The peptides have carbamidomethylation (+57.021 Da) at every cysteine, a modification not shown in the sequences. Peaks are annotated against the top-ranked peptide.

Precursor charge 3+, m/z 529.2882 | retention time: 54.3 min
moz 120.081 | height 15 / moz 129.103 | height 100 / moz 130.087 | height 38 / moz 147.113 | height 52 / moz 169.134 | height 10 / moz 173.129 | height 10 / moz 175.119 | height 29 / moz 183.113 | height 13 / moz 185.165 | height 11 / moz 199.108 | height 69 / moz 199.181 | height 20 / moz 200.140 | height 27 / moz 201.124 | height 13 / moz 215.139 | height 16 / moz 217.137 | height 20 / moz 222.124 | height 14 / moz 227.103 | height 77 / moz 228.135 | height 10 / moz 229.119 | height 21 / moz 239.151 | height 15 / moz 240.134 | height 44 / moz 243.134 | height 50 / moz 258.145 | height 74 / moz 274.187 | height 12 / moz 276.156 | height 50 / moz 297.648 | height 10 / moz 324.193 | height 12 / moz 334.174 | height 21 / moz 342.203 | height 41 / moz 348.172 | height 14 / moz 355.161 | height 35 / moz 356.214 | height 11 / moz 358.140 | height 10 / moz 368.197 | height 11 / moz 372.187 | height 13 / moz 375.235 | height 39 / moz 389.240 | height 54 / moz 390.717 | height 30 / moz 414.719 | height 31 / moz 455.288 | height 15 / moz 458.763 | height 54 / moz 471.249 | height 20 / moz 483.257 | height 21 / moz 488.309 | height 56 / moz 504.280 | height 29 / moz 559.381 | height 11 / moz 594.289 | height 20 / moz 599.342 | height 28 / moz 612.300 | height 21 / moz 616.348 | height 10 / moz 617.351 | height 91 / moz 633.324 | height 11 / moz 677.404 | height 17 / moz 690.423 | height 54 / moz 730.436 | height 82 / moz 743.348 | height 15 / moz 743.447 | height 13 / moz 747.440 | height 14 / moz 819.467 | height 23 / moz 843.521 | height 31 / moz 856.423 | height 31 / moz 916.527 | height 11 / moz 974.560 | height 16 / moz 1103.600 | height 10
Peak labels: 147.113: y1, 276.156: y2, 389.240: y3, 488.309: y4, 617.351: y5, 730.436: y6, 843.521: y7, 974.560: y8, 1103.600: y9, 616.348: y10 2+, 227.103: b2, 355.161: b3, 483.257: b4, 612.300: b5, 856.423: b7, 129.103: y1-H2O, 130.087: y1-NH3, 258.145: y2-H2O, 599.342: y5-H2O, 594.289: b5-H2O, 297.648: b5-H2O 2+, 199.108: a2, 201.124: int EV-CO, 215.139: int IE-CO, 229.119: int EV, 243.134: int IE, 324.193: int IEV-H2O, 342.203: int IEV, 455.288: int LIEV, 471.249: int EVIE
Ranked matches:
#1 PEQKEMLIEVIEK - 99%
Chemical formula: C70H120N16O23S; Mass error: -0.3 ppm; Backbone bonds with an ion: 11 of 12; Taxon: Homo sapiens; Precursor neutral mass: 1584.843 Da; Order taken from the database: P1-E2

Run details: Species of origin: Homo sapiens. Fragmentation type: HCD.